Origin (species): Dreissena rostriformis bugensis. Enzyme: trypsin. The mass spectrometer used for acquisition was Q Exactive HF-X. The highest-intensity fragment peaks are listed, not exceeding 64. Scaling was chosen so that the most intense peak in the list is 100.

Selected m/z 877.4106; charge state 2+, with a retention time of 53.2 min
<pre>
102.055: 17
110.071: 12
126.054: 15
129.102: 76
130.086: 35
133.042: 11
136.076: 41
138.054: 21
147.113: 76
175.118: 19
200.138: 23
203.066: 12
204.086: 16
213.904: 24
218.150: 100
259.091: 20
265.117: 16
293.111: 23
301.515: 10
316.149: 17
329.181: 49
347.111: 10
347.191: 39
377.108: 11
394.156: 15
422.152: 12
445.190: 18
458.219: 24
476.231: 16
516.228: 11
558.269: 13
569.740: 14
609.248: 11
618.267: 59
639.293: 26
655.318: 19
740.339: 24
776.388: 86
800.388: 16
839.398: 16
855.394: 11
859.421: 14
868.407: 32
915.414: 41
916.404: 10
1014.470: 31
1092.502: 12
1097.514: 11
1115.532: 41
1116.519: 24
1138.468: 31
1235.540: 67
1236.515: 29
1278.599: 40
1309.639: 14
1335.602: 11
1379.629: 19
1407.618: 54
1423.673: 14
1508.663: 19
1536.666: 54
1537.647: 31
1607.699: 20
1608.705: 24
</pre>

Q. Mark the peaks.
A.
147.113 y1 +K
218.150 y2 +A
347.191 y3 +E
476.231 y4 +E
639.293 y5 +Y
740.339 y6 +T
1309.639 y11
655.318 y11^2
776.388 y13^2 +LE
203.066 b2 +SD
316.149 b3 +L
445.190 b4 +E
516.228 b5 +A
800.388 b7 +QR
915.414 b8 +D
458.219 b8^2
1014.470 b9 +V
1115.532 b10 +T
558.269 b10^2
1278.599 b11 +Y
1407.618 b12 +E
1536.666 b13 +E
1607.699 b14 +A
129.102 y1-H2O
130.086 y1-NH3
200.138 y2-H2O
329.181 y3-H2O
1097.514 b10-H2O
868.407 p-H2O^2
259.091 int. EE
265.117 int. TY
293.111 int. YE
422.152 int. YEE
102.055 E immonium
136.076 Y immonium
1608.705 b14 isotope

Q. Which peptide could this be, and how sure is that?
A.
1) SDLEAQRDVTYEEAK, probability 0.99

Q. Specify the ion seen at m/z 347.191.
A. Ion: y3. m/z: 347.191. Corresponds to the last 3 residues (EAK), charge 1+.

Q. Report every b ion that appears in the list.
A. b2, b3, b4, b5, b7, b8, b9, b10, b11, b12, b13 and b14.

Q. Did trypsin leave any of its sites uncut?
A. Cleavage was missed after R7, for a total of 1.